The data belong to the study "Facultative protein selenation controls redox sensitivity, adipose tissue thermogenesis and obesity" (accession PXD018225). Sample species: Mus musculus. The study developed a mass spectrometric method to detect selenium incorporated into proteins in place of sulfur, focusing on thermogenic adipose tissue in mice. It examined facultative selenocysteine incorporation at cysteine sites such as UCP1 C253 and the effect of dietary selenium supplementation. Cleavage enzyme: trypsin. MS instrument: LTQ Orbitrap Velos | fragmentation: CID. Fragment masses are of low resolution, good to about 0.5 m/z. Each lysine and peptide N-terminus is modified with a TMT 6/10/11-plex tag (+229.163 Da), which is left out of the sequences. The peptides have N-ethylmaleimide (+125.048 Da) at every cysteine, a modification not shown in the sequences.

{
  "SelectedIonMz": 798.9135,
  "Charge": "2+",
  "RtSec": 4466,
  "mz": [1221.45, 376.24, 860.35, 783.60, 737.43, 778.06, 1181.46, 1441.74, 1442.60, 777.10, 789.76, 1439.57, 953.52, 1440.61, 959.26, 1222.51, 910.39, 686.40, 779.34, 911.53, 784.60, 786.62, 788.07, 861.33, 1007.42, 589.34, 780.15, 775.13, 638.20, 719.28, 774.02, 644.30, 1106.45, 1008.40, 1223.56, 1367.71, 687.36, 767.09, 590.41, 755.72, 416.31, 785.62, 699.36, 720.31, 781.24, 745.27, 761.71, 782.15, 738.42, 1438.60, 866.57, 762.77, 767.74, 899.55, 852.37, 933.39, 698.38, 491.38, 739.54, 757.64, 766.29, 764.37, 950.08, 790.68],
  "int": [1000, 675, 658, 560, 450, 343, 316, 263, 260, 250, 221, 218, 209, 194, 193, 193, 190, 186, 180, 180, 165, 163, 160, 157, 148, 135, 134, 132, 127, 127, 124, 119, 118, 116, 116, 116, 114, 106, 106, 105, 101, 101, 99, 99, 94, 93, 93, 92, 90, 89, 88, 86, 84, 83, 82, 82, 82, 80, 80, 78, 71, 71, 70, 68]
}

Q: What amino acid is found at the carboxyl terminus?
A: K, lysine.

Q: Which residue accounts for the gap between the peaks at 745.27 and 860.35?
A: The residue matching the gap of 115.08 is aspartate (D), residue mass 115.03.

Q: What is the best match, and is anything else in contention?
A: WCTDVFDK
Probability correct: 99%

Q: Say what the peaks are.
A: 376.24 [y1], 491.38 [y2], 638.20 [y3], 737.43 [y4], 852.37 [y5], 953.52 [y6], 1181.46 [y7], 416.31 [b1], 644.30 [b2], 745.27 [b3], 860.35 [b4], 1106.45 [b6], 1221.45 [b7], 789.76 [p-H2O++], 738.42 [y4 13C], 861.33 [b4 13C], 1222.51 [b7 13C]

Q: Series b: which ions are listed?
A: b1, b2, b3, b4, b6 and b7.